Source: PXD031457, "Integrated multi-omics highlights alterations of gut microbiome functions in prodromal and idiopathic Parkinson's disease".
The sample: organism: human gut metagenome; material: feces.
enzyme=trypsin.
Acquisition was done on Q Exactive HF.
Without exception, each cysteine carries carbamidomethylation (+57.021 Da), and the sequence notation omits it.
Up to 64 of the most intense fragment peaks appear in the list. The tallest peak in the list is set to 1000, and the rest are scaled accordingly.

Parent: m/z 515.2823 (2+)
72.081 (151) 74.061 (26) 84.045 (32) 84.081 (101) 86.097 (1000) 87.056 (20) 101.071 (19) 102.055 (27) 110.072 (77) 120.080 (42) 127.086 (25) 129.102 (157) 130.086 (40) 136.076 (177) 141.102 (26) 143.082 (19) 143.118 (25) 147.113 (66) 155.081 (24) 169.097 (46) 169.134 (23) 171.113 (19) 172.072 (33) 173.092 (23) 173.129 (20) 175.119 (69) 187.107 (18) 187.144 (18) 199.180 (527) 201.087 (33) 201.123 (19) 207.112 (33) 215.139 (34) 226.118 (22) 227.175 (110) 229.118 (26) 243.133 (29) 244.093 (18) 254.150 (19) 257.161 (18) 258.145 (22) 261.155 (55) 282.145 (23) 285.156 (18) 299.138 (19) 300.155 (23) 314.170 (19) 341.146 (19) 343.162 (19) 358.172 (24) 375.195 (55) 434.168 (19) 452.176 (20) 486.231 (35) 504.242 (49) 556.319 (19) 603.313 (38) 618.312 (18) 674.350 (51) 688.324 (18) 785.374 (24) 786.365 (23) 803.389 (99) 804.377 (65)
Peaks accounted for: 147.113: y1 +K, 261.155: y2 +N, 375.195: y3 +N, 504.242: y4 +E, 603.313: y5 +V, 674.350: y6 +A, 803.389: y7 +E, 227.175: b2 +LI, 129.102: y1-H2O, 130.086: y1-NH3, 358.172: y3-NH3, 486.231: y4-H2O, 785.374: y7-H2O, 786.365: y7-NH3, 199.180: a2, 143.118: internal AV-CO, 171.113: internal AV, 173.092: internal EA-CO, 201.087: internal EA, 201.123: internal VE-CO, 215.139: internal IE-CO, 229.118: internal VE, 243.133: internal IE, 244.093: internal EN, 282.145: internal EAV-H2O, 300.155: internal EAV, 314.170: internal IEA, 343.162: internal VEN, 72.081: imm(V), 84.045: imm(E-H2O), 84.081: imm(K-NH3), 86.097: imm(L/I), 87.056: imm(N), 102.055: imm(E)
Candidates, best first:
#1 LIEAVENNK	0.99
PTMs: none
Calculated monoisotopic mass: 1028.5502 Da
Error: -0.2 ppm
Precursor neutral mass: 1028.550 Da
Stretches of unproven order: none